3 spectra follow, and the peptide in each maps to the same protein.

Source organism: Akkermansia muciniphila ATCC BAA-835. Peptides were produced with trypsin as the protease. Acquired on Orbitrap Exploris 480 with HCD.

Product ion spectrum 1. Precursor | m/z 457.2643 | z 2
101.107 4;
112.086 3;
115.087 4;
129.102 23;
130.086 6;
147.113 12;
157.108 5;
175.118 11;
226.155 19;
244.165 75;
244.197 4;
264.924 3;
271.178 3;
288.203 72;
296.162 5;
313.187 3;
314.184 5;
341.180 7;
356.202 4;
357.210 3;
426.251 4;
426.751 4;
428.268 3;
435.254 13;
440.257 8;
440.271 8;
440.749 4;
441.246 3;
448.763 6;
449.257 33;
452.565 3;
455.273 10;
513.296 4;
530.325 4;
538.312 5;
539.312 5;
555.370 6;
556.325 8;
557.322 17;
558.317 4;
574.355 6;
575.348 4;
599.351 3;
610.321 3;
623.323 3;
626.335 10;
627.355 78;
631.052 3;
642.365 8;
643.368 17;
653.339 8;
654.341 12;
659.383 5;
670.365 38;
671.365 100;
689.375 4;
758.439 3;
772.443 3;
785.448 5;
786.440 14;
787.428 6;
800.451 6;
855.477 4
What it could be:
- RQAVTNPK (confidence 0.99)
Assigned peaks:
mz,ion
101.107,immonium K
112.086,immonium R-NH3
129.102,y1-H2O
130.086,y1-NH3
147.113,y1
226.155,y2-H2O
244.165,y2
341.180,y3-NH3
356.202,b3
441.246,y4-H2O
455.273,b4
538.312,b5-H2O
556.325,b5
558.317,y5
642.365,a6
653.339,b6-NH3
670.365,b6

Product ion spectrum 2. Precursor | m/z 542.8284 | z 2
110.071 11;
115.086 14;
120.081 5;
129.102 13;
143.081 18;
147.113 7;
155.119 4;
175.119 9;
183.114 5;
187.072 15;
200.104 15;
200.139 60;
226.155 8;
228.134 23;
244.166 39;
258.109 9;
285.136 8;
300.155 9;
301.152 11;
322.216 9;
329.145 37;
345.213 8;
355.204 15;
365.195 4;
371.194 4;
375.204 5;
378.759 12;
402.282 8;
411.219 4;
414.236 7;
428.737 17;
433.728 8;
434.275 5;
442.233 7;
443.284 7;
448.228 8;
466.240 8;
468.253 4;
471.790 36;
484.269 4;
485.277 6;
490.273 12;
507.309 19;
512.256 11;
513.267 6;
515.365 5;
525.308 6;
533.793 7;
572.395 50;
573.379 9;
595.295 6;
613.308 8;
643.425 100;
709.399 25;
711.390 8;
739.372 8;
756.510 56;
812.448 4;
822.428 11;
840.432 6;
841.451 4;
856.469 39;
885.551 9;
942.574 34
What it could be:
- AAGEIAGLKVR (confidence 0.99)
Assigned peaks:
mz,ion
115.086,a2
143.081,b2
175.119,y1
187.072,internal-GE
200.104,b3
258.109,internal-AGE
300.155,internal-GEI
301.152,a4
322.216,y6(2+)
329.145,b4
371.194,internal-AGEI
378.759,y7(2+)
402.282,y3
414.236,a5
434.275,y8-H2O(2+)
442.233,b5
443.284,y8(2+)
471.790,y9(2+)
507.309,y10(2+)
513.267,b6
515.365,y4
643.425,y6
756.510,y7
885.551,y8
942.574,y9
Probable second peptide in the scan: NIFHGGITPK, 2+, precursor 542.30. Ions: y1 147.113, b2 228.134, y2 244.166, y3 345.213, b3 375.204, y7 709.399, b8 840.432, y8 856.469

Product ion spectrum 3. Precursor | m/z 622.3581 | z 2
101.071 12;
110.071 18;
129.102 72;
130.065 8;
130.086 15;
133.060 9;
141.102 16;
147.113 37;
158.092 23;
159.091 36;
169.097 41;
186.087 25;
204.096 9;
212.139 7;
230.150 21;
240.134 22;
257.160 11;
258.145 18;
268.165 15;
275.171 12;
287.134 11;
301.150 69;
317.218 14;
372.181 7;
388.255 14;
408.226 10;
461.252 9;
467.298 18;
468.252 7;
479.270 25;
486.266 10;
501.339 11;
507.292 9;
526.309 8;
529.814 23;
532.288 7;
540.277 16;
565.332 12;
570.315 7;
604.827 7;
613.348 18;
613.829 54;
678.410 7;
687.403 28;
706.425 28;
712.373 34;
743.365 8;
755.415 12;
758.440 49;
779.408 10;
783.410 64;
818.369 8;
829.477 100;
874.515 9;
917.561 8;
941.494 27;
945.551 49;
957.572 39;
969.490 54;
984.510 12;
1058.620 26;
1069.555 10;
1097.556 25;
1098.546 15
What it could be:
- NATKAAGEIAGLK (confidence 0.90)
Assigned peaks:
mz,ion
129.102,y1-H2O
130.086,y1-NH3
147.113,y1
158.092,a2
186.087,b2
287.134,b3
317.218,y3
388.255,y4
468.252,b5-H2O
486.266,b5
501.339,y5
529.814,y11(2+)
540.277,b6-NH3
565.332,y12(2+)
613.348,p-H2O(2+)
687.403,y7
743.365,b8
758.440,y8
829.477,y9
957.572,y10
984.510,b11
1058.620,y11
Probable second peptide in the scan: KAPAVPAAPAAPAN, 2+, precursor 623.35. Ions: y1 133.060, y2 204.096, y3 301.150, b5 467.298, b8 706.425, y9 779.408, b10 874.515, b11 945.551

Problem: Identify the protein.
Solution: Chaperone protein DnaK (dnaK, B2UKV6).

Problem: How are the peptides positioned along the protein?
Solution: RQAVTNPK (56-63), NATKAAGEIAGLK (154-166), AAGEIAGLKVR (158-168).

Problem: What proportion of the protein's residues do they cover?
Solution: Sequence coverage is 4% (23 of 642 residues).